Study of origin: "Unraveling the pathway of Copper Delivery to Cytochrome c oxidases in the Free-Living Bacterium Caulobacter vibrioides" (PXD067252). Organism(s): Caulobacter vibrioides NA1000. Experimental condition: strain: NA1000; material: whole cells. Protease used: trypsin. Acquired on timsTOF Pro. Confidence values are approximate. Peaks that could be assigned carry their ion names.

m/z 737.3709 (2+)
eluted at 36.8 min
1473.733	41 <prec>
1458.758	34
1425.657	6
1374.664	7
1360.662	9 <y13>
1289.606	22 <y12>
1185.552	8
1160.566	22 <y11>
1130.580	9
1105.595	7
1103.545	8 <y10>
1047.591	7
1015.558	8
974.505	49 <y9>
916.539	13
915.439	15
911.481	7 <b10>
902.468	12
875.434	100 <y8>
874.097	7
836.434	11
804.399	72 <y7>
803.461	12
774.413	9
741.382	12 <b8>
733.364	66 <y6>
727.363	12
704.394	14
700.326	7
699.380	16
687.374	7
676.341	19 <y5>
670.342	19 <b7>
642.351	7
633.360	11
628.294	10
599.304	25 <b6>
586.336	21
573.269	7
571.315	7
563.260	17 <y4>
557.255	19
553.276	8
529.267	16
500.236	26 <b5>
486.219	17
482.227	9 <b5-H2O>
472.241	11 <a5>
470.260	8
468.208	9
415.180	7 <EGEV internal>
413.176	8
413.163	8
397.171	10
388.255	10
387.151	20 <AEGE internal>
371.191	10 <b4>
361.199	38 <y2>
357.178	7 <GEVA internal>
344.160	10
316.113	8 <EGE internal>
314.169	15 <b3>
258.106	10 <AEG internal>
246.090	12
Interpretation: IAEGEVAAGLSDWR - 99%
Modified residues: none
Elemental formula: C64H100N18O22
Mass error: +0.9 ppm
Explained intensity: 61%
Backbone bonds with an ion: 11 of 13
Organism: Caulobacter vibrioides
Order not shown by the fragments: S11-D12, W13-R14